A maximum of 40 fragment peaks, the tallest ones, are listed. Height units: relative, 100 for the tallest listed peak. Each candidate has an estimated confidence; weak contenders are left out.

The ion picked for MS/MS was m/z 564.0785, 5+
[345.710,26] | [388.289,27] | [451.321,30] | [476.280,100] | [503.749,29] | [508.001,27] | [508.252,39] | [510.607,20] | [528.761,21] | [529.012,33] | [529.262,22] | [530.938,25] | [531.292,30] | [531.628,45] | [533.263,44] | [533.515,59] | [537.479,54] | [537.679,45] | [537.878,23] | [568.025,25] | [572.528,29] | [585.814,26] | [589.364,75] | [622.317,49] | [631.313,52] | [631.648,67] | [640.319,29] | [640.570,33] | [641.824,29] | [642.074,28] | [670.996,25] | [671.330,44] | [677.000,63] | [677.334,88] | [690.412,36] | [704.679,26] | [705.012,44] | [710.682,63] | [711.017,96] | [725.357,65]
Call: (+304.21)-NGITHTNQVS(+79.97)HDERDYNK(+304.21) - medium or (+304.21)-NGITHT(+79.97)NQVSHDERDYNK(+304.21) - very low
Protein: Trs120/TRAPPC9 first Ig-like domain-containing protein (PF3D7_0719900, Q8IBQ3)
Protein's organism: Plasmodium falciparum
Annotated peaks under the best match: {"y1": 451.321, "b2": 476.280, "b8^2": 585.814, "b3": 589.364, "y7^2": 622.317, "b4": 690.412, "y9-H3PO4^2": 725.357}

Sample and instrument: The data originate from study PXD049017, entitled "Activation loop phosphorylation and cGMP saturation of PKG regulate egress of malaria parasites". This one is from Plasmodium falciparum 3D7. Conditions of this sample: strain: 3D7; material: schizonts; treatment: compound 2 for 2 h then washout for 15 min; extract: phosphopeptides (SMOAC TiO2 and Fe-NTA), high pH reversed-phase fraction; tmt mix: PKG-GFP control, pkg T695A and pkg T695E lines (rapamycin treated), 3 biological x 2 technical replicates; fraction: 4. Proteins were cut into peptides with trypsin. Spectra were acquired by CID fragmentation; the instrument was Orbitrap Eclipse.